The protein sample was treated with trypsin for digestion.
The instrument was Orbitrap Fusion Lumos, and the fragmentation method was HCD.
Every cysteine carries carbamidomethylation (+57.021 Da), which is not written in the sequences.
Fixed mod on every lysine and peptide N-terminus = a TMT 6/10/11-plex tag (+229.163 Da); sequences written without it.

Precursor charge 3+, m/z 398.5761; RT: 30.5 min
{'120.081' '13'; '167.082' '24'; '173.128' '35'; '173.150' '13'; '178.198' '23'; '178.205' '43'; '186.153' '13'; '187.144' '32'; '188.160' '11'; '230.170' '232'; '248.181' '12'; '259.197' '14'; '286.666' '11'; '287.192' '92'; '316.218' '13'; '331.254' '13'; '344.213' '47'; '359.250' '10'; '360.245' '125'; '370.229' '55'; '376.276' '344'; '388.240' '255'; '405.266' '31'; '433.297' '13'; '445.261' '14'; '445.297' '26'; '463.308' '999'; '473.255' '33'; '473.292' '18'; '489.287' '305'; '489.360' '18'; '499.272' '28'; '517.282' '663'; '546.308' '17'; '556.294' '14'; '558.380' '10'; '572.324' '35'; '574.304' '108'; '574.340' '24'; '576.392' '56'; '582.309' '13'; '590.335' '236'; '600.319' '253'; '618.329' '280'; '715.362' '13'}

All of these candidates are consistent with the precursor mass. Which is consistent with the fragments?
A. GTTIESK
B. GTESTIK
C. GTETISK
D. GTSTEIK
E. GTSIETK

The answer is C, GTETISK.

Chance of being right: 0.98
What each peak is:
y2: 463.308
b3: 517.282
y1: 376.276
a3: 489.287
b4: 618.329
b2: 388.240
b4-H2O: 600.319
a4: 590.335
tag ion: 230.170
a2: 360.245
b1: 287.192
y3: 576.392
b2-H2O: 370.229
b3-H2O: 499.272
y2-H2O: 445.297
a1: 259.197
y6-H2O²⁺: 445.261
y1-NH3: 359.250
y3-H2O: 558.380